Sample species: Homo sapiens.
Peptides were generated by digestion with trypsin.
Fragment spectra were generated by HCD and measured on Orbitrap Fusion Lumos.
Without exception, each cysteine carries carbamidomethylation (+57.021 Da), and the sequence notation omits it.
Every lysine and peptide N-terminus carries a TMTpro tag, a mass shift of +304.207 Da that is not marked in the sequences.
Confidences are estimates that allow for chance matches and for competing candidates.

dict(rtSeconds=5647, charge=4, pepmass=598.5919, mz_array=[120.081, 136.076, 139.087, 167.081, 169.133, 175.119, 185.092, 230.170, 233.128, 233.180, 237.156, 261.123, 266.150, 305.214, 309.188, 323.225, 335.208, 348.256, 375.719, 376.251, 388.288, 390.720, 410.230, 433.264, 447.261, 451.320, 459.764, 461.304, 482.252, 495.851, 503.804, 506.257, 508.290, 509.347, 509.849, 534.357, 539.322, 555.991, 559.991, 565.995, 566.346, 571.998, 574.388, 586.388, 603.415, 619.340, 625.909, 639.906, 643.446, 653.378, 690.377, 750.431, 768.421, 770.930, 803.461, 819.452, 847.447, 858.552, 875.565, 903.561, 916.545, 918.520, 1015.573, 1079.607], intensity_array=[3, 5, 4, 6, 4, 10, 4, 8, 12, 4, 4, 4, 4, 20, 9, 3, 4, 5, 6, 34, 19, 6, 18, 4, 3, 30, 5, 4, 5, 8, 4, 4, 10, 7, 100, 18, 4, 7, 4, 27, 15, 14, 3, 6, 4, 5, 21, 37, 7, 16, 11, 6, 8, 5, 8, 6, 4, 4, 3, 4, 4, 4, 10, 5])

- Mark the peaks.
  451.32 is y1; 566.35 is y2; 653.38 is y3; 750.43 is y4; 375.72 is y4(2+); 376.25 is b1; 586.39 is b3; 509.85 is b4(2+); 639.91 is b6(2+); 819.45 is y5-98; 410.23 is y5-98(2+); 918.52 is y6-98; 459.76 is y6-98(2+); 1015.57 is y7-98; 508.29 is y7-98(2+); 348.26 is a1; 167.08 is int. PS-18; 185.09 is int. PS; 233.13 is int. PY-28; 261.12 is int. PY; 643.45 is int. PLK; 903.56 is int. PLKPY; 136.08 is imm(Y); 305.21 is intact tag

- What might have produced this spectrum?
  APLKPYPVS(ph)PSDK (near certain, 99%)

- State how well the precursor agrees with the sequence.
  Referenced to the computed m/z of 598.5931, the error is -2.0 ppm.

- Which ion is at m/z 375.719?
  The peak at m/z 375.719 is assigned to y4(2+), which represents the last 4 residues (PSDK), charge 2+.

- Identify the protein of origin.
  Isoleucine--tRNA ligase, cytoplasmic (IARS1, P41252), residues 1039 to 1051.

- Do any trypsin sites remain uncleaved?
  The peptide contains none.